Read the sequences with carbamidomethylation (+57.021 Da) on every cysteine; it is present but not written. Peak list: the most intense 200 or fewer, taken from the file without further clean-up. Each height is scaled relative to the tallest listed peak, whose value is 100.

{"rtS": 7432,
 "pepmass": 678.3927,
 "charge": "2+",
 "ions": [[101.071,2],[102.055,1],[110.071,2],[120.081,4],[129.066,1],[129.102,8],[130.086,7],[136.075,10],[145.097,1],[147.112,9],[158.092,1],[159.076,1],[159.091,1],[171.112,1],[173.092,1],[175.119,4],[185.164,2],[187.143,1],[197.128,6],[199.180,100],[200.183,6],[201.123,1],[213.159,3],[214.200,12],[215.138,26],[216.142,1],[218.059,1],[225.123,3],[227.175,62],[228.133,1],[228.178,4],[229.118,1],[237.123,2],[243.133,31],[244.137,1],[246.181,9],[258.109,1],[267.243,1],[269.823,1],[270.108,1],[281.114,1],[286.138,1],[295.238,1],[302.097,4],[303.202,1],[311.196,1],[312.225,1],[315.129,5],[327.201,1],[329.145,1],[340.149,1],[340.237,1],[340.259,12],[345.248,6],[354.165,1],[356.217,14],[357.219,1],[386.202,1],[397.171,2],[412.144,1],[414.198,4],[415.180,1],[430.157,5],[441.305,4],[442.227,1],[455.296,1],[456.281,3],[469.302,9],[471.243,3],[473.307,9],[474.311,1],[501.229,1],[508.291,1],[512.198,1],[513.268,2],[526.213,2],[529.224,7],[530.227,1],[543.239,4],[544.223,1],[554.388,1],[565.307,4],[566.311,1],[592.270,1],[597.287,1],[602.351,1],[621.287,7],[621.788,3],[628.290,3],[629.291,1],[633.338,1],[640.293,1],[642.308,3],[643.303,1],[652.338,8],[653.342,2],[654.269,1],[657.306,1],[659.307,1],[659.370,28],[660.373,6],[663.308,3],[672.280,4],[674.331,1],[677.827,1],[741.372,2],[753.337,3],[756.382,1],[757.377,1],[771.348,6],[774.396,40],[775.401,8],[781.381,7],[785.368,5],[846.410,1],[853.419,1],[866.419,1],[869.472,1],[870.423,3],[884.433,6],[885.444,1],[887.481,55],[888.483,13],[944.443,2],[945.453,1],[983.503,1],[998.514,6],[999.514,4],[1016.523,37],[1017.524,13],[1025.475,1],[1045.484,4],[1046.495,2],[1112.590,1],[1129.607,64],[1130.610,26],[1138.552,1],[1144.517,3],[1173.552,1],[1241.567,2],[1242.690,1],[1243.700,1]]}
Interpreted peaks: 147.112 y1 +K, 246.181 y2 +V, 345.248 y3 +V, 473.307 y4 +Q, 602.351 y5 +E, 659.370 y6 +G, 774.396 y7 +D, 887.481 y8 +L, 1016.523 y9 +E, 1129.607 y10 +L, 565.307 y10²⁺, 1242.690 y11 +I, 227.175 b2 +LI, 340.259 b3 +L, 469.302 b4 +E, 129.102 y1-H2O, 130.086 y1-NH3, 455.296 y4-H2O, 456.281 y4-NH3, 756.382 y7-H2O, 869.472 y8-H2O, 998.514 y9-H2O, 1112.590 y10-NH3, 199.180 a2, 441.305 a4, 201.123 int(LD-CO), 215.138 int(LE-CO), 225.123 int(LE-H2O), 228.133 int(QV), 229.118 int(LD), 243.133 int(LE), 258.109 int(EQ), 286.138 int(LDG), 302.097 int(DGE), 315.129 int(GEQ), 327.201 int(QVV), 356.217 int(ILE), 414.198 int(GEQV), 415.180 int(ELDG), 430.157 int(DGEQ), 471.243 int(LELD), 101.071 Q immonium, 102.055 E immonium, 200.183 a2 M+1, 216.142 int(LE-CO) M+1, 228.178 b2 M+1, 244.137 int(LE) M+1, 357.219 int(ILE) M+1, 474.311 y4 M+1, 660.373 y6 M+1, 775.401 y7 M+1, 888.483 y8 M+1, 999.514 y9-H2O M+1, 1017.524 y9 M+1, 1130.610 y10 M+1, 1243.700 y11 M+1
First choice: LILELDGEQVVK
Chance of being right: 99%
Modified residues: none
Molecular formula: C61H106N14O20
Explained intensity: 78%
Backbone bonds with an ion: 11 of 11
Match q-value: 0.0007
Observed mass: 1354.771 Da

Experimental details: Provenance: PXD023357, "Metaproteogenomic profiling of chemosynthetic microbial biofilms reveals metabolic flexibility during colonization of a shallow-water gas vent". Sample details: organism: microbial mat metagenome (Epsilon- and Gammaproteobacteria); material: filamentous microbial biofilm; setting: shallow-water marine gas vent, about 3 m depth; extract: total protein, Laemmli buffer and urea, in-gel trypsin digest; method: label-free nanoLC-MS/MS, C18, Q Exactive HF, data-dependent acquisition. Proteins were subjected to digestion with trypsin.